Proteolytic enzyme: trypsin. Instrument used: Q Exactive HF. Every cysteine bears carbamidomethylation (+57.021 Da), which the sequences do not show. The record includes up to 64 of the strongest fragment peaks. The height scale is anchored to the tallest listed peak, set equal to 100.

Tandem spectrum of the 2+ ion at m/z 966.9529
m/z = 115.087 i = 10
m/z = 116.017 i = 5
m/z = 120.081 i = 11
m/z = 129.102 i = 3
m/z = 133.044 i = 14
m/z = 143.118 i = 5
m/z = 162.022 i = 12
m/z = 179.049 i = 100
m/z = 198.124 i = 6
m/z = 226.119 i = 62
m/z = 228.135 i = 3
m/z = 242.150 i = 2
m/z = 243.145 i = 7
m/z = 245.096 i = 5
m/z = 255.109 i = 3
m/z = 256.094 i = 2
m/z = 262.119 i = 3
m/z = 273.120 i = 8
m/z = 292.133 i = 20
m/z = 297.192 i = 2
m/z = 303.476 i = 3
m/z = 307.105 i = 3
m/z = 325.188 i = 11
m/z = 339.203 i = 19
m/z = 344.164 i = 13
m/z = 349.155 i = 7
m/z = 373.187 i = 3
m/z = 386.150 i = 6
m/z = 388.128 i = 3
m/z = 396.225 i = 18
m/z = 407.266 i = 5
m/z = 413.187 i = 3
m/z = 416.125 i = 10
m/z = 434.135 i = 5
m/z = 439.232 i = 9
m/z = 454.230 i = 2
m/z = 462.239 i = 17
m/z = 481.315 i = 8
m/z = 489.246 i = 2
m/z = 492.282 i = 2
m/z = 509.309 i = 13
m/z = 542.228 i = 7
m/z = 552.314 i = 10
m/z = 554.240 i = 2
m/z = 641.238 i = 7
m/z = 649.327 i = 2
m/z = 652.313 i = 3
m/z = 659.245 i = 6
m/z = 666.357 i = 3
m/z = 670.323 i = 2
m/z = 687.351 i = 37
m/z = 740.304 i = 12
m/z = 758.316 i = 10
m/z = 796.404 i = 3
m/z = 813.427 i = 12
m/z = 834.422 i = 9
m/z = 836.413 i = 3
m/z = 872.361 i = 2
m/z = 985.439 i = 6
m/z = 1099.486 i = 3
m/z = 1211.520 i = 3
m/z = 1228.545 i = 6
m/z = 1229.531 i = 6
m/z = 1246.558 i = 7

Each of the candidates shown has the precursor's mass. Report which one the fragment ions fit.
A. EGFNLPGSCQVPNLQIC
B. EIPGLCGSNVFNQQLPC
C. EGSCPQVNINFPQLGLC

C - EGSCPQVNINFPQLGLC. How many b and y ions does each candidate match? 2 for A, 2 for B and 13 for C.

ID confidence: confident, 99%
Peak annotations:
120.081	Imm-F
133.044	Imm-C(cam)
179.049	y1
198.124	internal PQ-CO
226.119	internal PQ
228.135	internal QV
242.150	internal QL
256.094	b3-H2O
262.119	internal NF
292.133	y2
325.188	internal PQV
339.203	internal PQL
349.155	y3
373.187	internal FPQ
386.150	internal CPQ
396.225	internal PQLG
416.125	b4-H2O
434.135	b4
439.232	internal PQVN
462.239	y4
489.246	internal NINF
509.309	internal PQLGL
552.314	internal PQVNI
641.238	b6-H2O
659.245	b6
666.357	internal PQVNIN
670.323	y6-NH3
687.351	y6
740.304	b7-H2O
758.316	b7
834.422	y7
872.361	b8
985.439	b9
1099.486	b10
1228.545	b11-H2O
1229.531	b11-NH3
1246.558	b11